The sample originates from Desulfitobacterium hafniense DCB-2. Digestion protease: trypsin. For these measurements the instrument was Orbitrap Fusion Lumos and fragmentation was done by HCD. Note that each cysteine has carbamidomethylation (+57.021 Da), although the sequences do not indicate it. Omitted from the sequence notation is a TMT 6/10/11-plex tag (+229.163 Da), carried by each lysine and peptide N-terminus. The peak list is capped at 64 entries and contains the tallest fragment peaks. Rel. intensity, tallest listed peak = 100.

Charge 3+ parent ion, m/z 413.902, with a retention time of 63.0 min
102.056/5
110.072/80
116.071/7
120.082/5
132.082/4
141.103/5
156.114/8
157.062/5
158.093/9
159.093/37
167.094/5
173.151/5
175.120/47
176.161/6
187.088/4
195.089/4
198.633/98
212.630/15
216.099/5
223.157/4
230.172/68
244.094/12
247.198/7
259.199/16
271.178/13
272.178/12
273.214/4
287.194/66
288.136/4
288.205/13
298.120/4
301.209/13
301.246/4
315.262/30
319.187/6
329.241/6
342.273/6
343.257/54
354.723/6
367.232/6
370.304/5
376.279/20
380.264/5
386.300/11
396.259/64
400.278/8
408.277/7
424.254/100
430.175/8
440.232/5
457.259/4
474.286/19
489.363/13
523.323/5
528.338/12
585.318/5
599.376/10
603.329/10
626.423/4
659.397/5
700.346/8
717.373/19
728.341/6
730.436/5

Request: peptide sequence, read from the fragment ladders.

From precursor m/z 413.902 and charge 3+, the neutral mass comes to 1238.684 Da.

y ions: C-terminus first, starting mass water plus a proton (19.018):
y1 175.120: +156.102 = R
y2 288.205: +113.085 = L/I
y3 474.286: +186.081 = W
y4 603.329: +129.043 = E
y5 717.373: +114.044 = N
Delta (MH+ - last y): 522.32 = tentatively H + R, after taking off the terminal +229.16, order unknown

The b ions, taken from the N-terminus, build up from a proton (1.007):
b1 287.194: +286.187 = G with the terminal +229.16
b2 424.254: +137.060 = H
b3 523.323: +99.069 = V

GHVNEWIR, calculated mass 1238.672 Da, is the peptide that was matched. The masses do not tell L from I, so that choice is not read from the ladders.

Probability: 99%
Peak assignments: 102.056 Imm-E | 110.072 Imm-H | 158.093 y1-NH3 | 159.093 Imm-W | 175.120 y1 | 212.630 b2(2+) | 216.099 int(NE-CO) | 230.172 intact tag | 244.094 int(NE) | 259.199 a1 | 271.178 y2-NH3 | 287.194 b1 | 288.205 y2 | 319.187 b4(2+) | 396.259 a2 | 424.254 b2 | 430.175 int(NEW) | 457.259 y3-NH3 | 474.286 y3 | 523.323 b3 | 585.318 y4-H2O | 603.329 y4 | 700.346 y5-NH3 | 717.373 y5